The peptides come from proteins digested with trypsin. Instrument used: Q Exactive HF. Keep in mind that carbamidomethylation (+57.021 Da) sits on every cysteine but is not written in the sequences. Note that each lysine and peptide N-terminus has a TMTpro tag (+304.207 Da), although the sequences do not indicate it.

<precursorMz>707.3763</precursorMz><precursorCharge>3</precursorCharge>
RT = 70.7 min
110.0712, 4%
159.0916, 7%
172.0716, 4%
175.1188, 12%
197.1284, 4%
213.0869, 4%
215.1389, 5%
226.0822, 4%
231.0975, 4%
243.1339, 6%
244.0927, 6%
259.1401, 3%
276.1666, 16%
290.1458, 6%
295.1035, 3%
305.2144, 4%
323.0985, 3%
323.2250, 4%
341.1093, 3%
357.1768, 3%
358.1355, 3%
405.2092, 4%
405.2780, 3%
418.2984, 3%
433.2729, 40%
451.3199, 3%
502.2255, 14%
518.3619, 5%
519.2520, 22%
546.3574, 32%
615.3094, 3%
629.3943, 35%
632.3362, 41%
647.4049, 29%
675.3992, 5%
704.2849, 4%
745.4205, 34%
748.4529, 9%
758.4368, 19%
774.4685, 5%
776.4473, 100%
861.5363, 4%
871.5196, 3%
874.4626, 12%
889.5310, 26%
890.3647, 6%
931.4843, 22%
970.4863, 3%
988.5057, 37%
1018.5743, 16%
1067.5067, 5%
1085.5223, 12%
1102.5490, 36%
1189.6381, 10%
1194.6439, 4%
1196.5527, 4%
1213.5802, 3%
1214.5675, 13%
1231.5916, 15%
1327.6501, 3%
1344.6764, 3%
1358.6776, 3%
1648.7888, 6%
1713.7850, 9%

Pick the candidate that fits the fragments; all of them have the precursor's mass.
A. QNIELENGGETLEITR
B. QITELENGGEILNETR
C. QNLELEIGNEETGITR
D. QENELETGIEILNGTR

B, that is, QITELENGGEILNETR.

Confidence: 0.99
Labelled peaks:
| m/z | ion |
|---|---|
| 172.0716 | int NG |
| 175.1188 | y1 |
| 197.1284 | int IT-H2O |
| 213.0869 | int TE-H2O |
| 215.1389 | int IT |
| 226.0822 | int EN-H2O |
| 231.0975 | int TE |
| 243.1339 | int EL |
| 244.0927 | int EN |
| 259.1401 | y2-NH3 |
| 276.1666 | y2 |
| 305.2144 | intact tag |
| 357.1768 | int LEN |
| 358.1355 | int ENGG |
| 405.2092 | y3 |
| 405.2780 | a1 |
| 433.2729 | b1 |
| 502.2255 | y4-NH3 |
| 518.3619 | a2 |
| 519.2520 | y4 |
| 546.3574 | b2 |
| 615.3094 | y5-NH3 |
| 629.3943 | b3-H2O |
| 632.3362 | y5 |
| 647.4049 | b3 |
| 745.4205 | y6 |
| 748.4529 | a4 |
| 758.4368 | b4-H2O |
| 776.4473 | b4 |
| 861.5363 | a5 |
| 871.5196 | b5-H2O |
| 874.4626 | y7 |
| 889.5310 | b5 |
| 931.4843 | y8 |
| 970.4863 | y9-H2O |
| 988.5057 | y9 |
| 1018.5743 | b6 |
| 1085.5223 | y10-NH3 |
| 1102.5490 | y10 |
| 1189.6381 | b8 |
| 1213.5802 | y11-H2O |
| 1214.5675 | y11-NH3 |
| 1231.5916 | y11 |
| 1327.6501 | y12-NH3 |
| 1344.6764 | y12 |
| 1358.6776 | b10-NH3 |